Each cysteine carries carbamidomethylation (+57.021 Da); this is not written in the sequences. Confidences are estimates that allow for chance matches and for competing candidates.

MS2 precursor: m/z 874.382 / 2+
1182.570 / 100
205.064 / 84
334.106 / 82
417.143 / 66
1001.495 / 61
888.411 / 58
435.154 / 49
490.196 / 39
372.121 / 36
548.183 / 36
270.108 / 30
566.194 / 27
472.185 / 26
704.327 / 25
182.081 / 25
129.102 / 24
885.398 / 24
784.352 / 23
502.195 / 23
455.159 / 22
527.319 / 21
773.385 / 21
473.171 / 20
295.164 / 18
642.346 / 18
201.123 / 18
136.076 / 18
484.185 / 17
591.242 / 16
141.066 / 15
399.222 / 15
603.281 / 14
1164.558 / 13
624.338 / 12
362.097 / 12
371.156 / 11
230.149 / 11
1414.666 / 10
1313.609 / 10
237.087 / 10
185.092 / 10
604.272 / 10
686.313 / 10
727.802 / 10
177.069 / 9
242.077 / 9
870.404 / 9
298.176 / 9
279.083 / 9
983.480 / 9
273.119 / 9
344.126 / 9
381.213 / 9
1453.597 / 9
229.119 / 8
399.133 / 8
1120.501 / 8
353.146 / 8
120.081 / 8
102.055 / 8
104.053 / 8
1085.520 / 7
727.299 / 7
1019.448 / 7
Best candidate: M[Oxidation]GETMPSITKDMDLY [99%]
Formula: C73H118N16O27S3
Share of listed intensity explained: 65%
Bond coverage: 10 of 14
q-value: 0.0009
Protein match: Methylmalonate-semialdehyde/malonate-semialdehyde dehydrogenase [acylating], mitochondrial (ALDH6A1, Q02252)
Organism: Homo sapiens
Measured neutral mass: 1746.749 Da
Specificity: one end was not made by the enzyme
Order taken from the database: M1-G2, S7-I8, K10-D11, M12-D13
Assignments: 102.055: immonium E, 104.053: immonium M, 136.076: immonium Y, 141.066: b2-64, 177.069: a2, 182.081: y1, 185.092: int(PS), 201.123: int(SI), 205.064: b2, 229.119: int(DL), 230.149: int(TK), 270.108: b3-64, 295.164: y2, 298.176: int(PSI), 334.106: b3, 371.156: b4-64, 399.222: int(PSIT), 417.143: b4-18, 435.154: b4, 490.196: int(KDMD), 502.195: b5-64, 527.319: int(PSITK), 548.183: b5-18, 566.194: b5, 604.272: b11^2+, 642.346: int(PSITKD), 727.299: b13^2+, 727.802: b13^2+ 13C, 784.352: y6, 885.398: y7, 1085.520: y9, 1164.558: y10-18, 1182.570: y10, 1313.609: y11, 1414.666: y12, 1453.597: b13

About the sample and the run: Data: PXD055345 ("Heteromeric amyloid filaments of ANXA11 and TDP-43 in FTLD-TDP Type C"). Species sampled: Homo sapiens. Recorded for this sample: material: prefrontal cortex, sarkosyl-insoluble filament extract; clinical group: FTLD-TDP type C; extract: sarkosyl-insoluble, chymotrypsin digest; fraction: 2. Proteolysis: chymotrypsin. The instrument was Q Exactive Plus, and the fragmentation method was HCD.